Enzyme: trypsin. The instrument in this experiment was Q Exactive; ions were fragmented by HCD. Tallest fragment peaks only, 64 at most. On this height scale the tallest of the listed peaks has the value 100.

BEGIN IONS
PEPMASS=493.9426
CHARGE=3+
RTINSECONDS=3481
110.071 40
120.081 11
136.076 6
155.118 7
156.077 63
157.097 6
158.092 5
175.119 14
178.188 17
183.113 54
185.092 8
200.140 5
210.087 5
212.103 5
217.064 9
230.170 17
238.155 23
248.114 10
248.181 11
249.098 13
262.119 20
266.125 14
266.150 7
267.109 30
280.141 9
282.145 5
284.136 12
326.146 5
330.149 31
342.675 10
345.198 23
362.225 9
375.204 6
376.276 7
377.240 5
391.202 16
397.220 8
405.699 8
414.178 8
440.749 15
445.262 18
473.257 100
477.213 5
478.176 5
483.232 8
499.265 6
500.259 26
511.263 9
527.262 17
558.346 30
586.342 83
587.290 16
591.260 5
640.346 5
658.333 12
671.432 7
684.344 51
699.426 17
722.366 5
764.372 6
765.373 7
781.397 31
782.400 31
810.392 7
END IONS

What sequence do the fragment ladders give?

The neutral mass calculated from the precursor m/z 493.9426 and charge 3+ is 1478.806 Da.

y series (read from the C-terminus; start 19.018, water plus a proton):
y1 175.119: +156.101 = R
y(n) 500.259: +325.140 = a gap of unknown composition
y(n) 587.290: +87.031 = S
y(n) 684.344: +97.054 = P
y(n) 781.397: +97.053 = P
Between the last y ion and the whole peptide (MH+): 698.42 = a gap of unknown composition

b ladder (N-terminus first), start = proton (1.007):
b1 345.198: +344.191 = D with the terminal +229.16
b2 473.257: +128.059 = Q
b3 586.342: +113.085 = L/I
b4 699.426: +113.084 = L/I

Reading, N- to C-terminus: [TMT6plex]-DQLLPPS(325.140 Da)R (unresolved stretches are given as masses). Leu and Ile weigh the same, so both are written L.

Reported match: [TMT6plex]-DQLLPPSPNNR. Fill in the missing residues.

PNN weighs 325.139, for the gap of 325.140.
Calculated mass 1478.804 Da; observed 1478.806 Da.

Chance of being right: 99%
Explained peaks: b2 (473.257), b3 (586.342), y6 (684.344), y7 isotope (782.400), y7 (781.397), a3 (558.346), y4 (500.259), b1 (345.198), a2 (445.262), b4 (699.426), cleaved tag (230.170), y7^2 (391.202), y5 (587.290), y1 (175.119), y6^2 (342.675), y4-NH3 (483.232), internal PS (185.092), a4 (671.432), internal PS-CO (157.097), y7-NH3 (764.372), internal PN (212.103), internal PPS (282.145), y1-NH3 (158.092), internal PNN (326.146)